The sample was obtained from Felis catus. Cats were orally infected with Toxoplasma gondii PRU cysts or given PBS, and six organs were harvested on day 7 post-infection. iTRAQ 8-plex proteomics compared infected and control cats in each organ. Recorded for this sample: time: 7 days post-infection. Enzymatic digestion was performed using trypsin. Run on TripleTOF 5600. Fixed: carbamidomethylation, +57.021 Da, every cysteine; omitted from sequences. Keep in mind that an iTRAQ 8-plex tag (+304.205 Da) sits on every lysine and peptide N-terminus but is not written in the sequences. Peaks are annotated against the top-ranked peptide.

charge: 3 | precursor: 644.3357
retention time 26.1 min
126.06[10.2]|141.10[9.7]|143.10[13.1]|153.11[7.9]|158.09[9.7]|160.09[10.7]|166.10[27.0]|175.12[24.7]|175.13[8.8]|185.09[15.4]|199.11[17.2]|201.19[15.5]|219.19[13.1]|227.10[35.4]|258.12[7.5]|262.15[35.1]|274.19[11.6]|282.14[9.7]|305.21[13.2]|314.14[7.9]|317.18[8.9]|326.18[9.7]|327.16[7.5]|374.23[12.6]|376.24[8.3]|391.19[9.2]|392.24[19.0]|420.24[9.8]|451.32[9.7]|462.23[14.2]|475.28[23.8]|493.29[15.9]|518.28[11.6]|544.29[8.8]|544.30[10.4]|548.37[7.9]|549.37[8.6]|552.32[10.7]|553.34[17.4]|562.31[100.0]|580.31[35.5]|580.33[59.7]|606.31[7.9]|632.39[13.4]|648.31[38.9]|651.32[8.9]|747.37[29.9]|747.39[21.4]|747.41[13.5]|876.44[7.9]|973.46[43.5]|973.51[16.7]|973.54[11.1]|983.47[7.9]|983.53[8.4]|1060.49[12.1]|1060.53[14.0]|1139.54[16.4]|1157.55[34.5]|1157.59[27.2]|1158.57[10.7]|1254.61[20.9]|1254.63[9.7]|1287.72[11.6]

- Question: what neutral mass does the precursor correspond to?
  1929.985 Da = 3 × (m/z − 1.00728).

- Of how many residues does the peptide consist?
  Peptide length = 15 residues.

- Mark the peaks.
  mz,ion
175.12,y1
262.15,y2
391.19,y3
462.23,y4
648.31,y5
747.37,y6
973.46,y8
1060.49,y9
1157.55,y10
1254.61,y11
392.24,b1
493.29,b2
580.33,b3
158.09,y1-17
1139.54,y10-18
475.28,b2-18
562.31,b3-18
552.32,a3
185.09,int(SP)
282.14,int(SPP)
305.21,intact tag

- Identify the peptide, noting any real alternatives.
  STSPPPSPEVWAESR
Reliability: near certain
Runners-up: -